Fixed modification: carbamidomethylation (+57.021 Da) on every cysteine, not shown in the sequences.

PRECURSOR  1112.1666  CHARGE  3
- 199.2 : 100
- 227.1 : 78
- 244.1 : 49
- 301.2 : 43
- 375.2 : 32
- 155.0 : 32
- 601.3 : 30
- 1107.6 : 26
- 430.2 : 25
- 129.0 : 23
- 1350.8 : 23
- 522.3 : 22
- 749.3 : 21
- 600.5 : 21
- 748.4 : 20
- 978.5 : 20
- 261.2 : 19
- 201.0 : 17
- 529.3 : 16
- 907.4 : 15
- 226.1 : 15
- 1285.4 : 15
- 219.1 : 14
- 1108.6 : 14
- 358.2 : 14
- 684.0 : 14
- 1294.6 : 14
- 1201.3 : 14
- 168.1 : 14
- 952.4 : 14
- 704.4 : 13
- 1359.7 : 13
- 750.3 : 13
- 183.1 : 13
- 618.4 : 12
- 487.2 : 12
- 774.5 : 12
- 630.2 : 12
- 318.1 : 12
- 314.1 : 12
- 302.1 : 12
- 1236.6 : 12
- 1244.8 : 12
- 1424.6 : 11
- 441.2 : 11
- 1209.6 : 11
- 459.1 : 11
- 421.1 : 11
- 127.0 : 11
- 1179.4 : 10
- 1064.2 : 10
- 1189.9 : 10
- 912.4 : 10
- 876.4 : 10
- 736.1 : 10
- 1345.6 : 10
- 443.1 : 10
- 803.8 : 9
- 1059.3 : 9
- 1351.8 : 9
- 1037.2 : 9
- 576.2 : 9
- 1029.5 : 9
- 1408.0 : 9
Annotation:
- 199.2: a2
- 227.1: b2
- 244.1: y2
- 301.2: y3
- 358.2: b3
- 375.2: b6++
- 430.2: y4
- 487.2: b4
- 529.3: y5
- 600.5: y6
- 601.3: b5
- 618.4: y11++
- 704.4: b12++
- 748.4: b6
- 907.4: y8
- 912.4: y24+++ or b23+++
- 978.5: y9
- 1107.6: y10
- 1108.6: y10 iso1
- 1244.8: y22++
- 1350.8: y12
- 1351.8: y12 iso1
- 1424.6: y25++
Best match: [+26.0157]-TVMENFVAFVDKCCAADDKEACFAVEGPK
Confidence in the match: favoured, 80%
Observed mass: 3333.478 Da

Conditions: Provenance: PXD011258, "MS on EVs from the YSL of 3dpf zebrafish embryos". The sample originates from Danio rerio. The peptides result from digestion with trypsin. Run on LTQ Orbitrap, fragmented with HCD. Fragment m/z values are accurate only to about 0.5.